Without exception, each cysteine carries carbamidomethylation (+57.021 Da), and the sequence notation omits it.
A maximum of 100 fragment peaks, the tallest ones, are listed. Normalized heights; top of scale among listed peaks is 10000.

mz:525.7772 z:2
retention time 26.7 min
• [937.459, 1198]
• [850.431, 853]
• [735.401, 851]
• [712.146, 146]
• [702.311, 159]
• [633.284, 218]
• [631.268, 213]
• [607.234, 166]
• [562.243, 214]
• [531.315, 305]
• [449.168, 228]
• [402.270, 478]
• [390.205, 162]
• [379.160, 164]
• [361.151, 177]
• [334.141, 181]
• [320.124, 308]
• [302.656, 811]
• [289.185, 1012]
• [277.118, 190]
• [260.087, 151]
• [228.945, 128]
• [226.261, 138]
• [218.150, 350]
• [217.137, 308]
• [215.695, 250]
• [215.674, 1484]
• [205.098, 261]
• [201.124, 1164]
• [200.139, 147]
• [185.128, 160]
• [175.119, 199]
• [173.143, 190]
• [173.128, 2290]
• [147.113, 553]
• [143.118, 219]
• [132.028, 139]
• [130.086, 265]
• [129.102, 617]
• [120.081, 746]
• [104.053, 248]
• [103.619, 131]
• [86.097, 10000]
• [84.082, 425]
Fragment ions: 147.113 -> y1 +K, 218.150 -> y2 +A, 289.185 -> y3 +A, 402.270 -> y4 +L, 531.315 -> y5 +E, 735.401 -> y7 +GF, 850.431 -> y8 +D, 937.459 -> y9 +S, 201.124 -> b2 +IS, 129.102 -> y1-H2O, 130.086 -> y1-NH3, 200.139 -> y2-H2O, 631.268 -> b6-H2O, 173.128 -> a2, 185.128 -> int. LA, 205.098 -> int. GF, 260.087 -> int. SDG, 277.118 -> int. FE, 320.124 -> int. DGF, 334.141 -> int. GFE, 390.205 -> int. FEL, 449.168 -> int. DGFE, 84.082 -> immonium K-NH3, 86.097 -> immonium L/I, 120.081 -> immonium F
Peptide call: ISDGFELAAK
ID confidence: firm
Formula: C47H75N11O16; Mass error: +0.5 ppm; Bond coverage: 8 of 9; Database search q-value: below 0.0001; Organism: Echinococcus multilocularis; Observed mass: 1049.540 Da; Residues the ladder does not order: G4-F5

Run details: Species of origin: Echinococcus multilocularis. Proteolytic enzyme: trypsin. The fragments were produced by HCD.